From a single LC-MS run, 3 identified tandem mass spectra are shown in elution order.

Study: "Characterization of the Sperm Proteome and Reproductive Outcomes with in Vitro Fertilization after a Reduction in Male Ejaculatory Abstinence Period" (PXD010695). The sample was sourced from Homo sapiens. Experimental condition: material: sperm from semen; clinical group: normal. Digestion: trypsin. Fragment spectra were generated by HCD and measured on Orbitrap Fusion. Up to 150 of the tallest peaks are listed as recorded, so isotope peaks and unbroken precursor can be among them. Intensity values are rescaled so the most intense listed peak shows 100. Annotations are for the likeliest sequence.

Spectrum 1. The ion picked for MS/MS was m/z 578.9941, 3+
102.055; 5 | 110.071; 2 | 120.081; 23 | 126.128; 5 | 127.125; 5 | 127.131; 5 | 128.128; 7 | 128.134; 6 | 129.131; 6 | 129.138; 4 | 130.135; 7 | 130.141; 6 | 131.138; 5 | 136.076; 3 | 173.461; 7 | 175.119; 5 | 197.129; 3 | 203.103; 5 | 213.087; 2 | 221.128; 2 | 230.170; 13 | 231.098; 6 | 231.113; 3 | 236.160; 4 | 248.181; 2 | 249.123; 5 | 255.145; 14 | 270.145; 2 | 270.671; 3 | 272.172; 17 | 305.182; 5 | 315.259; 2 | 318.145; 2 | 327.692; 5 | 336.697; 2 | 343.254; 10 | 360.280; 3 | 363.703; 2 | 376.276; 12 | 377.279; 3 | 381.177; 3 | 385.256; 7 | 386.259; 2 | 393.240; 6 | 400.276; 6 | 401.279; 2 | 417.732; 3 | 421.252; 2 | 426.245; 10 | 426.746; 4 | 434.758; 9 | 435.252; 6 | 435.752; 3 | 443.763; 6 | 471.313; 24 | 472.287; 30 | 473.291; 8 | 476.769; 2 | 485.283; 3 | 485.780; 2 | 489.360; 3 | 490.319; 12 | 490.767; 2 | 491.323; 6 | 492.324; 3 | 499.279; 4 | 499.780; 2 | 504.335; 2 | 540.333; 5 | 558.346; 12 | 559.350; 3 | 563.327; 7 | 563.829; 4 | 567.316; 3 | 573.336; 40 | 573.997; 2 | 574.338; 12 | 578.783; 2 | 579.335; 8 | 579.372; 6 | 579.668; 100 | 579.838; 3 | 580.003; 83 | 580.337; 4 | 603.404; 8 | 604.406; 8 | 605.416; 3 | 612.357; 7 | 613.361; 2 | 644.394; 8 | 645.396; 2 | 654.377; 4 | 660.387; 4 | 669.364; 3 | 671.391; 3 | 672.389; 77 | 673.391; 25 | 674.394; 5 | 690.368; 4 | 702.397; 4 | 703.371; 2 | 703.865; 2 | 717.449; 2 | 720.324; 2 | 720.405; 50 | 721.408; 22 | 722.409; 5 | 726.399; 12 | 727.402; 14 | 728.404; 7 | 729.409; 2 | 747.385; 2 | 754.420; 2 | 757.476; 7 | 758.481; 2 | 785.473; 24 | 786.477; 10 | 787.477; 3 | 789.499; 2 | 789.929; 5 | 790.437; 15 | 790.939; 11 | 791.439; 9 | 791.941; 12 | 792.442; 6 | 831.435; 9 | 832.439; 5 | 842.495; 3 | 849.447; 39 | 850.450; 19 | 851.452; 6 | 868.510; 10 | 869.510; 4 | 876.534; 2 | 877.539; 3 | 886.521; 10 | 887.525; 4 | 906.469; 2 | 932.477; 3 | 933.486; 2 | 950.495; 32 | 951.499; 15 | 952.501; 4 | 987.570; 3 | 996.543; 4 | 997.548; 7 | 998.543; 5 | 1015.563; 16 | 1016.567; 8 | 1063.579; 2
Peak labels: 102.055 [imm. E]; 120.081 [imm. F]; 126.128 [tag reporter]; 127.125 [tag reporter]; 127.131 [tag reporter]; 128.128 [tag reporter]; 128.134 [tag reporter]; 129.131 [tag reporter]; 129.138 [tag reporter]; 130.135 [tag reporter]; 130.141 [tag reporter]; 131.138 [tag reporter]; 175.119 [y1]; 203.103 [TE-28 internal]; 213.087 [TE-18 internal]; 221.128 [FT-28 internal]; 230.170 [cleaved tag]; 231.098 [TE internal]; 231.113 [FT-18 internal]; 249.123 [FT internal]; 255.145 [y2-17]; 272.172 [y2]; 315.259 [a1]; 343.254 [b1]; 385.256 [y3]; 386.259 [y3 M+1]; 471.313 [b2]; 472.287 [y4]; 473.291 [y4 M+1]; 540.333 [b3-18]; 558.346 [b3]; 559.350 [b3 M+1]; 573.336 [y5]; 574.338 [y5 M+1]; 644.394 [a4]; 645.396 [a4 M+1]; 654.377 [b4-18]; 672.389 [b4]; 673.391 [b4 M+1]; 674.394 [b4 M+2]; 702.397 [y6-18]; 703.371 [y6-17]; 720.405 [y6]; 721.408 [y6 M+1]; 722.409 [y6 M+2]; 757.476 [a5]; 758.481 [a5 M+1]; 785.473 [b5]; 786.477 [b5 M+1]; 787.477 [b5 M+2]; 831.435 [y7-18]; 832.439 [y7-18 M+1]; 849.447 [y7]; 850.450 [y7 M+1]; 851.452 [y7 M+2]; 868.510 [b6-18]; 869.510 [b6-18 M+1]; 886.521 [b6]; 887.525 [b6 M+1]; 932.477 [y8-18]; 933.486 [y8-18 M+1]; 950.495 [y8]; 951.499 [y8 M+1]; 952.501 [y8 M+2]; 987.570 [a7]; 997.548 [b7-18]; 998.543 [b7-18 M+1]; 1015.563 [b7]; 1016.567 [b7 M+1]; 1063.579 [y9]
Best match: [TMT6plex]-LQSNLTEFTSLPR
Estimated confidence: confident, 99%
Could also be: none found

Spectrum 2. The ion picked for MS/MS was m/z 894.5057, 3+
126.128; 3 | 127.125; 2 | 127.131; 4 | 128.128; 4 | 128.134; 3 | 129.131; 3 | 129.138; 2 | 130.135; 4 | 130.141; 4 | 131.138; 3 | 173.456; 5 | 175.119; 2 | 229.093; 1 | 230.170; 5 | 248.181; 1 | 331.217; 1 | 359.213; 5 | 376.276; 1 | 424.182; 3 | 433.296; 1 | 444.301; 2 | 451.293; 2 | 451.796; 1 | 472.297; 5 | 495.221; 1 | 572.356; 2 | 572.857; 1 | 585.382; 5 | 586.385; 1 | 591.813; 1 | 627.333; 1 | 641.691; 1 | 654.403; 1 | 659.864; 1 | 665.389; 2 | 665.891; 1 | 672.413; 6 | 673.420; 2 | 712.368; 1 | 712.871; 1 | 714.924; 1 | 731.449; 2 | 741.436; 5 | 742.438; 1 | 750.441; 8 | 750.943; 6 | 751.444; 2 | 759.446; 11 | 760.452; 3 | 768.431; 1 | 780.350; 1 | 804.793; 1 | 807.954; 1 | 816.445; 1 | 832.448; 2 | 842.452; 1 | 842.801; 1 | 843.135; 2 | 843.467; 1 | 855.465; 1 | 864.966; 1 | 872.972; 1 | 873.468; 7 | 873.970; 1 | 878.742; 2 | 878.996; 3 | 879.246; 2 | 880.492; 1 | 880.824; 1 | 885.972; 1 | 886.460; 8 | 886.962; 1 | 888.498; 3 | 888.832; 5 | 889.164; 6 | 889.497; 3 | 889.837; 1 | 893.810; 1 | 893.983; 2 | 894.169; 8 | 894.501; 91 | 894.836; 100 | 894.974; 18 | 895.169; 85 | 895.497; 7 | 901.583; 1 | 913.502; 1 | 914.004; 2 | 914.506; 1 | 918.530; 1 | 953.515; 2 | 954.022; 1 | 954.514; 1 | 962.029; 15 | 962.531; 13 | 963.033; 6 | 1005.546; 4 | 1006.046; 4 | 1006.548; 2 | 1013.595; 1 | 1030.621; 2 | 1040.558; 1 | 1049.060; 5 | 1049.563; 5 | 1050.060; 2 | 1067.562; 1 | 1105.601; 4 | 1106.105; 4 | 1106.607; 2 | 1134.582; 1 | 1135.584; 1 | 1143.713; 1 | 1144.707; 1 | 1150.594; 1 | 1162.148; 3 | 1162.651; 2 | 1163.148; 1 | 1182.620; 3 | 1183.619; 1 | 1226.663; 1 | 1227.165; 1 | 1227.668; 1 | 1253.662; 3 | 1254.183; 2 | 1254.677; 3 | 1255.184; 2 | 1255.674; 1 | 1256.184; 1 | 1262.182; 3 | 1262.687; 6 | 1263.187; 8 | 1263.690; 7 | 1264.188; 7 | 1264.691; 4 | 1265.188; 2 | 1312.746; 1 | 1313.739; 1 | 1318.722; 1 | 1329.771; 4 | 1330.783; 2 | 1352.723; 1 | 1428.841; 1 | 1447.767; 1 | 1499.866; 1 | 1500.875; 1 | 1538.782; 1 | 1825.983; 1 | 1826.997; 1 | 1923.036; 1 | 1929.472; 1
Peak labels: 126.128 [tag reporter]; 127.125 [tag reporter]; 127.131 [tag reporter]; 128.128 [tag reporter]; 128.134 [tag reporter]; 129.131 [tag reporter]; 129.138 [tag reporter]; 130.135 [tag reporter]; 130.141 [tag reporter]; 131.138 [tag reporter]; 175.119 [y1]; 230.170 [cleaved tag]; 331.217 [a1]; 359.213 [b1]; 424.182 [PPND internal]; 444.301 [a2]; 451.293 [y5^2]; 451.796 [y5^2 M+1]; 472.297 [b2]; 495.221 [PPNDA internal]; 572.356 [y7^2]; 572.857 [y7^2 M+1]; 585.382 [b3]; 586.385 [b3 M+1]; 654.403 [b4-18]; 665.389 [y9^2]; 665.891 [y9^2 M+1]; 672.413 [b4]; 673.420 [b4 M+1]; 714.924 [y10^2]; 731.449 [a5]; 741.436 [b5-18]; 742.438 [b5-18 M+1]; 750.441 [y11^2]; 750.943 [y11^2 M+1]; 751.444 [y11^2 M+2]; 759.446 [b5]; 760.452 [b5 M+1]; 807.954 [y12^2]; 888.498 [prec-18^3]; 888.832 [prec-18^3 M+1]; 889.164 [prec-18^3 M+2]; 889.497 [prec-18^3 M+3]; 894.501 [prec^3]; 894.836 [prec^3 M+1]; 895.169 [prec^3 M+2]; 895.497 [prec^3 M+3]; 901.583 [y5]; 913.502 [y14^2]; 914.004 [y14^2 M+1]; 914.506 [y14^2 M+2]; 953.515 [y15-17^2]; 954.022 [y15-17^2 M+1]; 962.029 [y15^2]; 962.531 [y15^2 M+1]; 963.033 [y15^2 M+2]; 1005.546 [y16^2]; 1006.046 [y16^2 M+1]; 1006.548 [y16^2 M+2]; 1013.595 [y6-17]; 1030.621 [y6]; 1049.060 [y17^2]; 1049.563 [y17^2 M+1]; 1050.060 [y17^2 M+2]; 1105.601 [y18^2]; 1106.105 [y18^2 M+1]; 1106.607 [y18^2 M+2]; 1143.713 [y7]; 1144.707 [y7 M+1]; 1162.148 [y19^2]; 1162.651 [y19^2 M+1]; 1163.148 [y19^2 M+2]; 1182.620 [b9]; 1183.619 [b9 M+1]; 1253.662 [b10]; 1254.183 [b19^2]; 1254.677 [b19^2 M+1]; 1255.184 [b19^2 M+2]; 1312.746 [y9-17]; 1313.739 [y9-17 M+1]; 1329.771 [y9]; 1330.783 [y9 M+1]; 1352.723 [b11]; 1428.841 [y10]; 1499.866 [y11]; 1500.875 [y11 M+1]; 1538.782 [b13]; 1825.983 [y14]; 1826.997 [y14 M+1]; 1923.036 [y15]
Best match: [TMT6plex]-EILSSPPNDAVGELEQQLK[TMT6plex]R
Estimated confidence: confident, 99%
Could also be: none found

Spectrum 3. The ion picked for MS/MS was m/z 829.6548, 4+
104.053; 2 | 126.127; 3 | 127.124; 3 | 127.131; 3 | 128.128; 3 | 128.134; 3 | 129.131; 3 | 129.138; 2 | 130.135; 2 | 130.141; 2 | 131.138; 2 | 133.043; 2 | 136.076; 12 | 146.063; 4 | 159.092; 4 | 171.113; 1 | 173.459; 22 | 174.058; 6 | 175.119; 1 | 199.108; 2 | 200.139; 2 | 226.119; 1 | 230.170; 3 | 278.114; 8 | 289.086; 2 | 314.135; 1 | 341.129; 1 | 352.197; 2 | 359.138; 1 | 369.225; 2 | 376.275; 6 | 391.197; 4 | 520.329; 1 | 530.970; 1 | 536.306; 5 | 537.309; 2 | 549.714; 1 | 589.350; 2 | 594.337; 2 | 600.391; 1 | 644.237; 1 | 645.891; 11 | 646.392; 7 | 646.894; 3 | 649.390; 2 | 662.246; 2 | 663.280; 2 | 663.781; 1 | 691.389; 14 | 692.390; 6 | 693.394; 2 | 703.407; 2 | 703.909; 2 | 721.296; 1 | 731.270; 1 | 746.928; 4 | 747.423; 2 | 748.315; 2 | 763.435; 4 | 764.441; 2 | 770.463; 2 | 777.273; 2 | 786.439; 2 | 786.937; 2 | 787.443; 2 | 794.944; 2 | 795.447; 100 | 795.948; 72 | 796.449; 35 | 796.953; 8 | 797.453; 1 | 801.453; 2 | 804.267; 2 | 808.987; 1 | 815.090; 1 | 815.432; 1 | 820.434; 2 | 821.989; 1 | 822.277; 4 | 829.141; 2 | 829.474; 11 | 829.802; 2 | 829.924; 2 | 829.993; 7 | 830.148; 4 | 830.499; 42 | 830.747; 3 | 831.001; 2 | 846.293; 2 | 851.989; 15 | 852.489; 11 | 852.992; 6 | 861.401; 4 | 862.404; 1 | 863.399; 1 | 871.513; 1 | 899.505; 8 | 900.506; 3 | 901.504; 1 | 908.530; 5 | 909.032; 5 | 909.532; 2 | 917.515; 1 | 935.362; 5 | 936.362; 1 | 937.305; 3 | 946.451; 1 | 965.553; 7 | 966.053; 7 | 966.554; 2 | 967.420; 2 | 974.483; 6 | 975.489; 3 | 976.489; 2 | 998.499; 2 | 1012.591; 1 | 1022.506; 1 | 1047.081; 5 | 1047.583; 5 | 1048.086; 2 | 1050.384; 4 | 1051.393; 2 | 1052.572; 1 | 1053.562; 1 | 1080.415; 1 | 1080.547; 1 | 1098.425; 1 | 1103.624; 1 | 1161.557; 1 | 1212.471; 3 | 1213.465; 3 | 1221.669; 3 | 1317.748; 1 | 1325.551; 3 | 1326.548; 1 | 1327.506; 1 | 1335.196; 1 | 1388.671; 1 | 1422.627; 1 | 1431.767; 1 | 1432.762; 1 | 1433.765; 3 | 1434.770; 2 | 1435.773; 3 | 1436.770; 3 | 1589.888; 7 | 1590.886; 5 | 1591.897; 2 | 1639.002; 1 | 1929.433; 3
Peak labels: 104.053 [imm. M]; 126.127 [tag reporter]; 127.124 [tag reporter]; 127.131 [tag reporter]; 128.128 [tag reporter]; 128.134 [tag reporter]; 129.131 [tag reporter]; 129.138 [tag reporter]; 130.135 [tag reporter]; 130.141 [tag reporter]; 131.138 [tag reporter]; 133.043 [imm. C(cam)]; 136.076 [imm. Y]; 146.063 [a1]; 171.113 [PT-28 internal]; 174.058 [b1]; 175.119 [y1]; 199.108 [PT internal]; 226.119 [PQ internal]; 230.170 [cleaved tag]; 278.114 [YN internal]; 289.086 [b2]; 314.135 [DPT internal]; 341.129 [PTC[Carbamidomethyl]-18 internal]; 352.197 [y3-17]; 359.138 [PTC[Carbamidomethyl] internal]; 369.225 [y3]; 391.197 [IYN internal]; 589.350 [y8^2]; 594.337 [y5]; 600.391 [LK[TMT6plex]E internal]; 645.891 [y9^2]; 646.392 [y9^2 M+1]; 646.894 [y9^2 M+2]; 662.246 [PTC[Carbamidomethyl]SSE internal]; 691.389 [y6]; 692.390 [y6 M+1]; 693.394 [y6 M+2]; 703.407 [y10^2]; 703.909 [y10^2 M+1]; 746.928 [y11^2]; 747.423 [y11^2 M+1]; 770.463 [PSDLK[TMT6plex] internal]; 786.439 [y12-18^2]; 786.937 [y12-17^2]; 787.443 [y12-17^2 M+1]; 795.447 [y12^2]; 795.948 [y12^2 M+1]; 796.449 [y12^2 M+2]; 796.953 [y12^2 M+3]; 820.434 [y7]; 851.989 [y13^2]; 852.489 [y13^2 M+1]; 852.992 [y13^2 M+2]; 899.505 [PSDLK[TMT6plex]E internal]; 900.506 [PSDLK[TMT6plex]E internal M+1]; 901.504 [PSDLK[TMT6plex]E internal M+2]; 908.530 [y14^2]; 909.032 [y14^2 M+1]; 909.532 [y14^2 M+2]; 965.553 [y15^2]; 966.053 [y15^2 M+1]; 966.554 [y15^2 M+2]; 1047.081 [y16^2]; 1047.583 [y16^2 M+1]; 1048.086 [y16^2 M+2]; 1103.624 [y17^2]; 1335.196 [y21^2]; 1589.888 [y12]; 1590.886 [y12 M+1]; 1591.897 [y12 M+2]
Best match: [Acetyl]-MDPTC[Carbamidomethyl]SSEC[Carbamidomethyl]IYNLIPSDLK[TMT6plex]EPPQPPR
Estimated confidence: confident, 99%
Could also be: none found